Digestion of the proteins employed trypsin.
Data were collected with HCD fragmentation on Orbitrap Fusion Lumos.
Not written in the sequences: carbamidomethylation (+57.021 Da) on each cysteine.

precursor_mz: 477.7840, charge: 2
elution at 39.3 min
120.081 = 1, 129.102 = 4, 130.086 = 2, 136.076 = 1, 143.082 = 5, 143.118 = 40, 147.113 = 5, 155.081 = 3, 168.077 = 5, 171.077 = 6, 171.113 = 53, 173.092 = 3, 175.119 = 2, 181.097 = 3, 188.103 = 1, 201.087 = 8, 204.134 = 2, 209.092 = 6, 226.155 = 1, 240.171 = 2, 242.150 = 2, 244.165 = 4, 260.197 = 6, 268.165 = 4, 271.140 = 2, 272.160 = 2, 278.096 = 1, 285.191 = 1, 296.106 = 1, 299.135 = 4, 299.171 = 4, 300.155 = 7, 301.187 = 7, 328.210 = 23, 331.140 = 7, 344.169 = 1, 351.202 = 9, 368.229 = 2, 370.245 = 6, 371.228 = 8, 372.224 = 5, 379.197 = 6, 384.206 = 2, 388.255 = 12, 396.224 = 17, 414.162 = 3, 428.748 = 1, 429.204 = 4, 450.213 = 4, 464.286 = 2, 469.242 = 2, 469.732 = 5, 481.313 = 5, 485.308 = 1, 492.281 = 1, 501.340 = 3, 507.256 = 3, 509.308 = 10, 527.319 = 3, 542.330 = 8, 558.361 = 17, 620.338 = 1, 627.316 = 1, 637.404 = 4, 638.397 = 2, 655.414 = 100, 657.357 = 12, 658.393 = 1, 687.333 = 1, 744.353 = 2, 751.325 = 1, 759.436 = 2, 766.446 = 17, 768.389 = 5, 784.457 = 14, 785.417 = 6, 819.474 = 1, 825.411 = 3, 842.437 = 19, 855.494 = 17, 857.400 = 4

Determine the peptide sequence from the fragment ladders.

The precursor sits at m/z 477.7840 with charge 2+, so the neutral mass is 953.553 Da.

Here is the y series, read from the C-terminus and starting from water plus a proton (19.018):
y1 147.113: +128.095 = K
y2 260.197: +113.084 = L/I
y3 388.255: +128.058 = Q
y4 501.340: +113.085 = L/I
y5 558.361: +57.021 = G
y6 655.414: +97.053 = P
y7 784.457: +129.043 = E
y8 855.494: +71.037 = A
Last y ion to whole peptide (MH+): 99.07 = V

The b series goes from the N-terminus, and its starting value is a proton (1.007):
b2 171.113: +170.106 = tentatively A + V, or G + L/I, order unknown
b3 300.155: +129.042 = E

Assigned peptide VAEPGIQLK, theoretical mass 953.555 Da. Note that the steps do not separate L from I.

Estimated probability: 99%
Fragment ions:
* 129.102 = y1-H2O+
* 130.086 = y1-NH3+
* 143.118 = a2+
* 147.113 = y1+
* 155.081 = int. PG
* 171.113 = b2+
* 173.092 = int. AE-CO
* 201.087 = int. AE
* 242.150 = int. IQ
* 260.197 = y2+
* 268.165 = int. PGI
* 272.160 = a3+
* 299.171 = int. GIQ
* 300.155 = b3+
* 328.210 = y6++
* 370.245 = y3-H2O+
* 371.228 = y3-NH3+
* 379.197 = b4-H2O+
* 388.255 = y3+
* 396.224 = int. PGIQ
* 501.340 = y4+
* 509.308 = int. PGIQL
* 558.361 = y5+
* 655.414 = y6+
* 766.446 = y7-H2O+
* 784.457 = y7+
* 855.494 = y8+